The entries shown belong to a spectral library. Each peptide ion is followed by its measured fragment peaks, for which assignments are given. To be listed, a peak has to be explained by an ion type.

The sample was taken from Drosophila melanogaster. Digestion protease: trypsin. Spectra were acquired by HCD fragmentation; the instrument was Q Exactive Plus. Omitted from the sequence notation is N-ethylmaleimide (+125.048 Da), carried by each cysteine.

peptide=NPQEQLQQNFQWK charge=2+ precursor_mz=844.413
821.373	999 "b7-NH3"
787.393	810 "y12^2"
333.192	669 "y2"
1348.668	561 "y10"
978.478	476 "y7"
850.420	473 "y6"
1091.564	444 "y8"
1219.624	435 "y9"
722.363	332 "y5"
340.162	330 "b3"
129.103	318 "y1-H2O"
469.204	314 "b4"
323.135	306 "b3-NH3"
835.898	292 "precursor-NH3^2"
461.251	269 "y3"
147.113	248 "y1"
226.119	244 "internal PQ"
778.877	239 "y12-NH3^2"
608.321	239 "y4"
Match confidence: confident, 99%

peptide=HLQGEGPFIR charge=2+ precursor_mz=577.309
903.468	999 "y8"
251.150	940 "b2"
110.072	796 "H immonium"
223.155	735 "a2"
86.097	453 "L/I immonium"
775.410	352 "y7"
1016.552	347 "y9"
175.119	314 "y1"
361.198	248 "b3-H2O"
589.346	194 "y5"
547.260	134 "b5-H2O"
120.081	132 "F immonium"
886.443	125 "y8-NH3"
568.306	94 "precursor-H2O^2"
288.203	90 "y2"
885.462	77 "y8-H2O"
101.071	75 "Q immonium"
Match confidence: confident, 99%

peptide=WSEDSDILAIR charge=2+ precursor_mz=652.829
159.092	999 "W immonium"
1118.569	563 "y10"
1031.536	480 "y9"
902.494	364 "y8"
787.468	325 "y7"
175.119	299 "y1"
472.324	282 "y4"
359.240	259 "y3"
700.435	198 "y6"
585.407	193 "y5"
274.119	165 "b2"
288.203	151 "y2"
246.124	108 "a2"
385.150	75 "b3-H2O"
Match confidence: confident, 99%

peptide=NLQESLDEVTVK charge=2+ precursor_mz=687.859
200.140	999 "a2"
129.103	949 "y1-H2O"
228.135	485 "b2"
147.113	452 "y1"
101.071	389 "Q immonium"
1019.529	359 "y9"
890.483	309 "y8"
565.289	277 "y10-H2O^2"
1147.589	247 "y10"
130.087	220 "y1-NH3"
183.113	202 "internal SL-H2O"
356.193	178 "b3"
246.182	176 "y2"
1130.560	165 "y10-NH3"
102.056	164 "E immonium"
201.124	133 "internal SL"
803.449	122 "y7"
242.150	120 "internal LQ"
347.229	119 "y3"
258.109	111 "internal QE"
173.129	104 "internal SL-CO"
1129.579	102 "y10-H2O"
690.362	99 "y6"
Match confidence: confident, 99%